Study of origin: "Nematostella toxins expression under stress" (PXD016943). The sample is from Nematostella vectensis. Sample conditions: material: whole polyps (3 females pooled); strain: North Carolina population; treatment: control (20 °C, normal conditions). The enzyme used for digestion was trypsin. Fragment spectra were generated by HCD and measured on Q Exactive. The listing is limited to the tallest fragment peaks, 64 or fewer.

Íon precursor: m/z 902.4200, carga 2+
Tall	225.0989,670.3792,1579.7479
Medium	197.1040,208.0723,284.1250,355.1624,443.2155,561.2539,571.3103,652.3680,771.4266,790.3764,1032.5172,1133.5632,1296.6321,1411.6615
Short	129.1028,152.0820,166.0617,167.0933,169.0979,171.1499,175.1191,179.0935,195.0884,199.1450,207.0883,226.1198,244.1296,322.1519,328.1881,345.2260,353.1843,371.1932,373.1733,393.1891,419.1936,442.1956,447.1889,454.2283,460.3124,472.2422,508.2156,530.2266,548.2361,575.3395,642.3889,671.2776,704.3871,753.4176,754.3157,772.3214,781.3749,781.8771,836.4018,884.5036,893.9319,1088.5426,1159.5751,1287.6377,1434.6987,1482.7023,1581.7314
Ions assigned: 175.1191: y1+ | 345.2260: y3+ | 836.4018: y7+ | 1032.5172: y9+ | 1133.5632: y10+ | 1296.6321: y11+ | 1411.6615: y12+ | 1482.7023: y13+ | 1579.7479: y14+ | 790.3764: y14++ | 225.0989: b2+ | 322.1519: b3+ | 393.1891: b4+ | 508.2156: b5+ | 671.2776: b6+ | 772.3214: b7+ | 781.3749: y14-H2O++ | 207.0883: b2-H2O+ | 754.3157: b7-H2O+ | 197.1040: a2+ | 169.0979: PA internal | 284.1250: PAD internal | 447.1889: PADY internal | 548.2361: PADYT internal | 781.8771: y14-H2O++ isotope
Sequence: SHPADYTPVC[Carbamidomethyl]TTELGR
Reliability: 90%
Close rivals: nothing close
Mods: carbamidomethylation on C10
Mass error: -0.2 ppm
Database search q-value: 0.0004
Organism: Nematostella vectensis
Peptide ends: one end was not made by the enzyme